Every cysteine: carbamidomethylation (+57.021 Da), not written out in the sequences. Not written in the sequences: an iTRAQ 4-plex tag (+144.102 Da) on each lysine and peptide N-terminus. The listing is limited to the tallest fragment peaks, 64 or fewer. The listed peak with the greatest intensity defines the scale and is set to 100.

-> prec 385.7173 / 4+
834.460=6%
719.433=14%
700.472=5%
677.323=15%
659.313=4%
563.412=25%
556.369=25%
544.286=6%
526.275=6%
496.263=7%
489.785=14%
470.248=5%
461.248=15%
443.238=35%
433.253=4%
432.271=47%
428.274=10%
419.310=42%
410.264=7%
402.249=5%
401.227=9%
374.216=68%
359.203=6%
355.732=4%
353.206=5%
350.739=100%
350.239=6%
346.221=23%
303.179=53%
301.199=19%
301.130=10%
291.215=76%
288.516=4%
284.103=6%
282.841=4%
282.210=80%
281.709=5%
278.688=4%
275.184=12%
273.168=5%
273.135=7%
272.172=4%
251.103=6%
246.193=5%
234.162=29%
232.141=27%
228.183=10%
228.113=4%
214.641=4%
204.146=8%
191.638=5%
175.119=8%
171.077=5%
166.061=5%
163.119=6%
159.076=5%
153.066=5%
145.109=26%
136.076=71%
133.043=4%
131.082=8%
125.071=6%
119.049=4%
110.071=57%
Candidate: SAASTDYHKK [0.99]
Formula: C59[13C]9H110N17[15N]3O20 | Share of listed intensity explained: 76% | Cleavages seen: 9 of 9 | Protein match: Pyruvate dehydrogenase E1 component subunit alpha, testis-specific form, mitochondrial (Pdha2, P35487) | Position in protein: 237-246 | Species: Mus musculus
Labelled peaks: 350.739 (y3^2+); 282.210 (y2^2+); 291.215 (y1); 136.076 (Imm-Y); 374.216 (b3); 110.071 (Imm-H); 303.179 (b2); 432.271 (y4^2+); 443.238 (b4-18); 234.162 (y3^3+); 232.141 (b1); 145.109 (tag ion); 563.412 (y2); 346.221 (a3); 461.248 (b4); 677.323 (b6); 489.785 (y5^2+); 275.184 (a2); 301.130 (internal-YH); 204.146 (a1); 131.082 (internal-AS-28); 410.264 (internal-HK); 273.135 (internal-YH-28); 544.286 (b5-18); 159.076 (internal-AS); 700.472 (y3); 433.253 (a4); 288.516 (y4^3+); 659.313 (b6-18)

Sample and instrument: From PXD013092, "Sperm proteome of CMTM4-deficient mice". This one is from Mus musculus. Sample details: material: sperm; itraq mix: Cmtm4 knockout and wild type. Enzymatic digestion was performed using trypsin. Data acquired on Q Exactive.